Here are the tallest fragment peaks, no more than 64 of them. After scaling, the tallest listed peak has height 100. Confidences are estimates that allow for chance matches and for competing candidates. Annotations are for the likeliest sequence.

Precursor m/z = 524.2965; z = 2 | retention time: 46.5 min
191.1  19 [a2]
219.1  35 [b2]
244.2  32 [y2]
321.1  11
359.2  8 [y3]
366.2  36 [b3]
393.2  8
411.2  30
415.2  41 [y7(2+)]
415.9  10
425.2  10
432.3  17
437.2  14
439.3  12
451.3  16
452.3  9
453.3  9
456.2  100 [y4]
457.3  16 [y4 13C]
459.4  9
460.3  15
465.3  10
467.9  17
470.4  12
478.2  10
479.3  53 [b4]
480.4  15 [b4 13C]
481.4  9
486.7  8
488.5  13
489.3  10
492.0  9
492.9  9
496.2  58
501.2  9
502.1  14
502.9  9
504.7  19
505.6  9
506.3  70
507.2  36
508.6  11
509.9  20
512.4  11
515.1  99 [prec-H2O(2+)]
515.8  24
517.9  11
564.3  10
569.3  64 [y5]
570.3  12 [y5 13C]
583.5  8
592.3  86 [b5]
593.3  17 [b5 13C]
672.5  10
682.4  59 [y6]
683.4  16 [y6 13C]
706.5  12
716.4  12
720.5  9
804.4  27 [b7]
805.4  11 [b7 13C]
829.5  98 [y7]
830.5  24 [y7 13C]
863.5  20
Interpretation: AFFILPDPK (0.99)
PTMs: none
Theoretical neutral mass: 1046.5801 Da
Precursor mass error: -1.5 ppm
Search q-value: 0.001
Precursor neutral mass: 1046.578 Da
Peptide ends: one end was not made by the enzyme
Stretches of unproven order: A1-F2, P8-K9

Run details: The sample: run type: standard; material: synthetic tryptic peptide pool. Acquisition details: instrument Orbitrap Fusion ETD, fragmentation CID. Expect fragment mass errors of up to 0.5 m/z. Material: synthetic peptides.